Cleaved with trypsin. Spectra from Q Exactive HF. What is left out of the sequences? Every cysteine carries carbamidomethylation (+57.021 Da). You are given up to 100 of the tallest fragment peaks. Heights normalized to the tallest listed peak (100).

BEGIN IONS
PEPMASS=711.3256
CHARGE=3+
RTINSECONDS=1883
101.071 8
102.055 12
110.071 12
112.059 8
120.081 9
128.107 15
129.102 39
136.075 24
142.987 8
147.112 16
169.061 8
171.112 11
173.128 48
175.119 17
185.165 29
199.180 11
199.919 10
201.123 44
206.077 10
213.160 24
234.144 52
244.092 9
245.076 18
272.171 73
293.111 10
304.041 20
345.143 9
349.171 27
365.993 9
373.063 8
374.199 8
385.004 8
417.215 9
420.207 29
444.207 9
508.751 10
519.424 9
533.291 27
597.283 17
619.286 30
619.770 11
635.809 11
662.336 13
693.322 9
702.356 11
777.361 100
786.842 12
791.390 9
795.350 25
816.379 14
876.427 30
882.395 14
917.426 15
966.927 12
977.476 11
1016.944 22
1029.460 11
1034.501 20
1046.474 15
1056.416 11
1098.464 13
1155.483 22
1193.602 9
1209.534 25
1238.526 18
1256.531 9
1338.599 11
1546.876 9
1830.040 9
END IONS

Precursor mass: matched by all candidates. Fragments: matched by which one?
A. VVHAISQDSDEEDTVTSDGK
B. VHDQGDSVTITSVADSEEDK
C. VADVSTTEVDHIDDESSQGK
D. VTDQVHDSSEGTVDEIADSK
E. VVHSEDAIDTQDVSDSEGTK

Pick D, VTDQVHDSSEGTVDEIADSK.

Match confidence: 99%
Assignments: 147.112 y1, 234.144 y2, 349.171 y3, 420.207 y4, 533.291 y5, 662.336 y6, 777.361 y7, 876.427 y8, 977.476 y9, 1034.501 y10, 1016.944 y19^2+, 201.123 b2, 444.207 b4, 882.395 b8, 1098.464 b10, 1155.483 b11, 1256.531 b12, 129.102 y1-H2O, 508.751 y10-H2O^2+, 786.842 y15-NH3^2+, 1238.526 b12-H2O, 619.770 b12-H2O^2+, 173.128 a2, 244.092 DQ internal, 245.076 DE internal, 101.071 Q immonium, 102.055 E immonium, 110.071 H immonium